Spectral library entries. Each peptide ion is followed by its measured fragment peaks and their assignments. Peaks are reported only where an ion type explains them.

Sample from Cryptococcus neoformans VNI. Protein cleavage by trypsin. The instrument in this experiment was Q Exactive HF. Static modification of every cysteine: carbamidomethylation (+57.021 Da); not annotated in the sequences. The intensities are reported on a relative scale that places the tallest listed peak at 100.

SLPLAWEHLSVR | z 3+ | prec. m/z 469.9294
60.045	6	a1+
70.066	50	imm(P)
72.081	14	imm(V)
84.045	4	imm(E-H2O)
86.097	100	imm(L/I)
102.055	2	imm(E)
110.071	11	imm(H)
159.092	7	imm(W)
173.128	93	a2+
175.119	15	y1+
183.149	32	LP-CO internal
185.128	3	LA internal
201.123	21	b2+
211.144	20	LP internal
282.181	9	PLA internal
361.219	9	y3+
403.223	18	y10+++
474.303	8	y4+
499.264	14	y8++
555.805	7	y9++
604.332	17	y10++
611.361	7	y5+
740.402	3	y6+
Probability: 99%

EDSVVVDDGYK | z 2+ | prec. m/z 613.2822
60.045	10	imm(S)
72.081	100	imm(V)
84.081	6	imm(K-NH3)
102.055	15	a1+
129.102	15	y1-H2O+
136.076	6	imm(Y)
147.113	14	y1+
159.113	13	SV-CO internal
171.149	6	VV-CO internal
187.108	14	SV internal
199.144	6	VV internal
217.082	19	a2+
227.066	23	b2-H2O+
245.077	32	b2+
314.098	40	b3-H2O+
332.108	33	b3+
367.197	18	y3+
413.166	67	b4-H2O+
431.177	14	b4+
482.224	11	y4+
512.235	20	b5-H2O+
597.251	36	y5+
696.319	68	y6+
795.387	46	y7+
Probability: 99%

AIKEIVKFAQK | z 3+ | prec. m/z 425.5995
72.081	100	imm(V)
74.061	5	y1++
84.045	3	imm(E-H2O)
84.081	17	imm(K-NH3)
86.097	86	imm(L/I)
101.072	3	imm(Q)
101.108	2	imm(K)
120.081	11	imm(F)
129.102	44	y1-H2O+
130.087	6	y1-NH3+
147.113	15	y1+
157.134	56	a2+
185.129	14	b2+
258.145	2	y2-NH3+
311.190	2	y5++
442.267	2	b4+
493.276	8	y4+
545.833	9	y9++
555.351	4	b5+
621.373	3	y5+
654.418	2	b6+
Probability: 99%

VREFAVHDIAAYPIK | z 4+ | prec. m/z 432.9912
70.066	30	imm(P)
72.081	11	imm(V)
84.045	1	imm(E-H2O)
84.081	5	imm(K-NH3)
86.097	28	imm(L/I)
110.072	7	imm(H)
120.081	14	b2-NH3++
129.102	9	y1-H2O+
130.086	6	y1-NH3+
136.076	100	imm(Y)
143.118	8	AV-CO internal
147.113	21	y1+
171.113	4	AV internal
179.128	12	y3++
183.149	17	PI-CO internal
201.123	3	DI-CO internal
207.113	3	AY-CO internal
211.144	10	PI internal
229.118	1	DI internal
235.107	2	AY internal
253.093	2	HD internal
260.197	8	y2+
260.660	2	y4++
339.239	1	y3-H2O+
357.249	45	y3+
420.229	2	b7++
477.743	27	b8++
520.315	3	y4+
534.285	14	b9++
569.803	26	b10++
591.347	3	y5+
605.320	12	b11++
702.393	2	b6+
Probability: 99%